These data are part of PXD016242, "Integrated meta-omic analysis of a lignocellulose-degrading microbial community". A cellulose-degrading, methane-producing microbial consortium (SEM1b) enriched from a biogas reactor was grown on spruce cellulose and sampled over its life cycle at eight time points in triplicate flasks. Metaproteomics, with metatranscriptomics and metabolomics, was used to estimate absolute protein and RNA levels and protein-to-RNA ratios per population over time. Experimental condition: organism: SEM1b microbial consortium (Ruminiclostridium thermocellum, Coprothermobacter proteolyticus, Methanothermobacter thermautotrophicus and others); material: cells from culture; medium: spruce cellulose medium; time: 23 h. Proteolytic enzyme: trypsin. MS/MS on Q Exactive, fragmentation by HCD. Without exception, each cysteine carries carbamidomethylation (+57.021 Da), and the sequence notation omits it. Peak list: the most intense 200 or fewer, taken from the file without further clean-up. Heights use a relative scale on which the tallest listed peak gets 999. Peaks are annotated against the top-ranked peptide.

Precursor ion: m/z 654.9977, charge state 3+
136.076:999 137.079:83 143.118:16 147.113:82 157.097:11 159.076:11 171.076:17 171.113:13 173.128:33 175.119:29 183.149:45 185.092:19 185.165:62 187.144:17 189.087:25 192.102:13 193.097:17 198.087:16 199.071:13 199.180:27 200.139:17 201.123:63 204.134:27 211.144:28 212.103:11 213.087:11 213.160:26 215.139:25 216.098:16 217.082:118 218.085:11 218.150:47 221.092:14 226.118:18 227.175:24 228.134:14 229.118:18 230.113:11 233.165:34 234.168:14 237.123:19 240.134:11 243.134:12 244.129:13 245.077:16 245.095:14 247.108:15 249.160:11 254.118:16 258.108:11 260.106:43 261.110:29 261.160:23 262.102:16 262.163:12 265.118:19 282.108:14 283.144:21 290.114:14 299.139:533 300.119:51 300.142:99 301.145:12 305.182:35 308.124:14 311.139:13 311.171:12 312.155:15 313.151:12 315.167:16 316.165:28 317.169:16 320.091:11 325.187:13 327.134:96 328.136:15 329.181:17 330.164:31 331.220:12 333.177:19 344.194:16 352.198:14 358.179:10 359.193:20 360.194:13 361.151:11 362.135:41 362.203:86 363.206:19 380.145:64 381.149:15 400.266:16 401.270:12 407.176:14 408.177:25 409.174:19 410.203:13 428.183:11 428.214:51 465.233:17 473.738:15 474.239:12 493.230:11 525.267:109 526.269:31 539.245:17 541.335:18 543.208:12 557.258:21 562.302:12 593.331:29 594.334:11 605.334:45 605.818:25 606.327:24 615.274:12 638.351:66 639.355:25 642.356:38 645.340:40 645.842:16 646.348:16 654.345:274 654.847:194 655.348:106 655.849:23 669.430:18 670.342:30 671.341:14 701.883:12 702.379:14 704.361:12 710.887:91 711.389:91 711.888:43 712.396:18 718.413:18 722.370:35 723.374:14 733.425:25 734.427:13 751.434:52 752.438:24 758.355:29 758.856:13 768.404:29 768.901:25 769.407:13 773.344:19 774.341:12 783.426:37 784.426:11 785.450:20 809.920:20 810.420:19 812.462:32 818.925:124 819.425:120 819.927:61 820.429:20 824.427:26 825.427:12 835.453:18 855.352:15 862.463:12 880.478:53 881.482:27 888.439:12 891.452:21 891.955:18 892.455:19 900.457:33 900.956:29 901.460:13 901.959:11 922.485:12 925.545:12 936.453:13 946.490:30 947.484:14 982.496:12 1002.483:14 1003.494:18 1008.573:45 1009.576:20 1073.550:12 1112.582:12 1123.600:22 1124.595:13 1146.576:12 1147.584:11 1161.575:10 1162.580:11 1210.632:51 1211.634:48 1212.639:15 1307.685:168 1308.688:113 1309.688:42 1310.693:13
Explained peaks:
| m/z | ion |
|---|---|
| 136.08 | imm. Y |
| 137.08 | imm. Y isotope |
| 147.11 | y1 |
| 157.10 | internal PS-CO |
| 159.08 | internal SA |
| 183.15 | internal LP-CO |
| 185.09 | internal PS |
| 189.09 | internal TD-CO |
| 193.10 | internal YG-CO |
| 198.09 | internal GSA-H2O |
| 199.07 | internal TD-H2O |
| 199.18 | internal LL-CO |
| 200.14 | y2-H2O |
| 201.12 | y2-NH3 |
| 211.14 | internal LP |
| 215.14 | internal EL-CO |
| 216.10 | internal GSA |
| 217.08 | internal TD |
| 218.09 | internal TD isotope |
| 218.15 | y2 |
| 221.09 | internal YG |
| 227.18 | internal LL |
| 229.12 | internal DL |
| 237.12 | internal YT-CO |
| 243.13 | internal EL |
| 244.13 | internal DK |
| 247.11 | internal YT-H2O |
| 265.12 | internal YT |
| 282.11 | internal PSD-H2O |
| 290.11 | internal YGS-H2O |
| 299.14 | a2 |
| 300.12 | internal PSD |
| 300.14 | a2 isotope |
| 301.15 | a2 2nd isotope |
| 305.18 | y3 |
| 308.12 | internal YGS |
| 312.16 | internal TDL-H2O |
| 327.13 | b2 |
| 328.14 | b2 isotope |
| 330.16 | internal TDL |
| 344.19 | y4-H2O |
| 362.14 | internal YTD-H2O |
| 362.20 | y4 |
| 363.21 | y4 isotope |
| 380.15 | internal YTD |
| 381.15 | internal YTD isotope |
| 428.18 | b3 |
| 428.21 | internal PSDK |
| 493.23 | internal YTDL |
| 525.27 | y5 |
| 526.27 | y5 isotope |
| 543.21 | b4 |
| 557.26 | internal PSDKE |
| 562.30 | y10²⁺ |
| 605.82 | y11²⁺ |
| 638.35 | y6 |
| 639.36 | y6 isotope |
| 645.34 | y12-H2O²⁺ |
| 645.84 | y12-H2O²⁺ isotope |
| 646.35 | y12-H2O²⁺ 2nd isotope |
| 670.34 | internal PSDKEL |
| 671.34 | internal PSDKEL isotope |
| 701.88 | y13-H2O²⁺ |
| 702.38 | y13-NH3²⁺ |
| 710.89 | y13²⁺ |
| 711.39 | y13²⁺ isotope |
| 711.89 | y13²⁺ 2nd isotope |
| 712.40 | y13²⁺ 3rd isotope |
| 733.43 | y7-H2O |
| 734.43 | y7-H2O isotope |
| 751.43 | y7 |
| 752.44 | y7 isotope |
| 768.40 | y14²⁺ |
| 768.90 | y14²⁺ isotope |
| 769.41 | y14²⁺ 2nd isotope |
| 809.92 | y15-H2O²⁺ |
| 810.42 | y15-H2O²⁺ isotope |
| 818.93 | y15²⁺ |
| 819.43 | y15²⁺ isotope |
| 819.93 | y15²⁺ 2nd isotope |
| 820.43 | y15²⁺ 3rd isotope |
| 862.46 | y8-H2O |
| 880.48 | y8 |
| 881.48 | y8 isotope |
| 891.45 | y16-H2O²⁺ |
| 891.96 | y16-H2O²⁺ isotope |
| 892.46 | y16-H2O²⁺ 2nd isotope |
| 900.46 | y16²⁺ |
| 900.96 | y16²⁺ isotope |
| 901.46 | y16²⁺ 2nd isotope |
| 901.96 | y16²⁺ 3rd isotope |
| 1008.57 | y9 |
| 1009.58 | y9 isotope |
| 1123.60 | y10 |
| 1124.60 | y10 isotope |
| 1210.63 | y11 |
| 1211.63 | y11 isotope |
| 1212.64 | y11 2nd isotope |
| 1307.69 | y12 |
| 1308.69 | y12 isotope |
| 1309.69 | y12 2nd isotope |
| 1310.69 | y12 3rd isotope |
Likeliest peptide: YYTDLPSDKELLYGSAK (prob. 0.99)
Modifications: none
Chemical formula: C90H135N19O30
Monoisotopic mass: 1961.9622 Da
Precursor mass error: +4.6 ppm
Protein: Carboxyl-protease (COPRO5265_0964, B5Y942)
Species: Coprothermobacter proteolyticus
Precursor neutral mass: 1961.971 Da
Stretches of unproven order: none